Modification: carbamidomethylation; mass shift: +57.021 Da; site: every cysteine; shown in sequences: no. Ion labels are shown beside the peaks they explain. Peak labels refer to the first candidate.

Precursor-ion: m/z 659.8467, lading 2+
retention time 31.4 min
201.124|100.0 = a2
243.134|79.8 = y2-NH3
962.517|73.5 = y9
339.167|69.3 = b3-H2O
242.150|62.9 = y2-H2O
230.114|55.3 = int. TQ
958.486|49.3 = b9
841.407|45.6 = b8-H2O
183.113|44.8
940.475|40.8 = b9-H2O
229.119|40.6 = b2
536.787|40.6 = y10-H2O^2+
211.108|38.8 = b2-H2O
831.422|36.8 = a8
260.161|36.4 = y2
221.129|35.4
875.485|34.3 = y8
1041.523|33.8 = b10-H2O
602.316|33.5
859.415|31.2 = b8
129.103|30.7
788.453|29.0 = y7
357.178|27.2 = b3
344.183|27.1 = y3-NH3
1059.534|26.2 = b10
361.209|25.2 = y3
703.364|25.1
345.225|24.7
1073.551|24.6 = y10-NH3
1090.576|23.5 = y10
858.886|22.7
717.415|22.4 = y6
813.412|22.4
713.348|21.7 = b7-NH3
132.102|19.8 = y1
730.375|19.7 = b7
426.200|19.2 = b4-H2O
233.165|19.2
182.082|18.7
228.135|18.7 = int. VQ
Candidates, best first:
1) EVQSSAKEVTQL, 99%
Mods: none
Monoisotopic mass: 1317.6776 Da
Backbone bonds with an ion: 10 of 11
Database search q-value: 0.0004
Protein match: Keratin, type I cytoskeletal 9 (KRT9, P35527)
Stretches of unproven order: E1-V2

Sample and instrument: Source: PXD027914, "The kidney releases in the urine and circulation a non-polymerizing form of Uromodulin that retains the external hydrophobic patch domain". In terms of species, the sample is from Homo sapiens. Experimental condition: method: Orbitrap Fusion Lumos, chymotrypsin digest, EThcD. Digest: chymotrypsin. The spectra were recorded with HCD fragmentation.